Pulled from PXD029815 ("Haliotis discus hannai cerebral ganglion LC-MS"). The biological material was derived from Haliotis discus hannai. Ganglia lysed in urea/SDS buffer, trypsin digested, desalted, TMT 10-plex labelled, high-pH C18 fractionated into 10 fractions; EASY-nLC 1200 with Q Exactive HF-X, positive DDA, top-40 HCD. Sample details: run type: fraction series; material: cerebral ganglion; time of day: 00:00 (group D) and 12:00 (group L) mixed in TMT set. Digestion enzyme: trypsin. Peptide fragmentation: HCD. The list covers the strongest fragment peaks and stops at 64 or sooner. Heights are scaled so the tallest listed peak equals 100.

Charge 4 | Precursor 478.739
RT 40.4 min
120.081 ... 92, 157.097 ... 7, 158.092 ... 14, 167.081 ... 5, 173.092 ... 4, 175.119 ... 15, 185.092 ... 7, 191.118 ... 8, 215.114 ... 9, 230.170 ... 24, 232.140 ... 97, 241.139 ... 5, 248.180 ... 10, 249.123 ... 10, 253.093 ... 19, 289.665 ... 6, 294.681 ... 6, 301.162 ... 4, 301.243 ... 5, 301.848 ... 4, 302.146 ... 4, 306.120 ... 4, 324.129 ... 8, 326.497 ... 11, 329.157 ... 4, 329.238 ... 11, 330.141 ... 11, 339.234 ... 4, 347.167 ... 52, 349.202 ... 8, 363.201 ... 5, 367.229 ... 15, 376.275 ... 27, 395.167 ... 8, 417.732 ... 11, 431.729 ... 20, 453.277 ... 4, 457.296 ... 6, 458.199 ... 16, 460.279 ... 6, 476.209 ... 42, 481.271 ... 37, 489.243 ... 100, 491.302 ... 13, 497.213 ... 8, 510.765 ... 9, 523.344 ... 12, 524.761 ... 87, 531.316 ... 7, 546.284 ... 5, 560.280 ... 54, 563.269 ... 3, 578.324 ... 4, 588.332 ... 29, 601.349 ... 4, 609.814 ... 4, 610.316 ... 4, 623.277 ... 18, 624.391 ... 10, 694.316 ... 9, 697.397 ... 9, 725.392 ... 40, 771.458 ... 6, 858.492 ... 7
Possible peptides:
1. [+229.1629]-HNPFHDAAVAFEN[+0.9840]GR (0.99)
PTMs: a TMT 6/10/11-plex tag on the N-terminus and deamidation on N13
Formula: C82[13C]4H123N24[15N]O25
Matched intensity: 77%
Bonds covered: 14 of 14
Protein match: Hemocyanin type 2 (A0A7R6MNQ8)
Ions assigned:
489.243 → b_6^2+
232.140 → y_2
120.081 → immonium F
524.761 → b_7^2+
560.280 → b_8^2+
347.167 → y_3
476.209 → y_4
725.392 → b_4
481.271 → b_2
230.170 → tag ion
431.729 → b_5^2+
253.093 → HD internal
623.277 → y_5
458.199 → y_4-H2O
175.119 → y_1
367.229 → b_1
158.092 → y_1-NH3
330.141 → y_3-NH3
326.497 → b_6^3+
697.397 → a_4
215.114 → y_2-NH3
694.316 → y_6
497.213 → PFHD internal
324.129 → HDA internal
395.167 → HDAA internal
289.665 → b_3^2+
241.139 → b_2^2+
363.201 → b_4^2+
610.316 → b_9^2+ iso1
609.814 → b_9^2+
578.324 → b_3
339.234 → a_1
329.157 → y_3-H2O
453.277 → a_2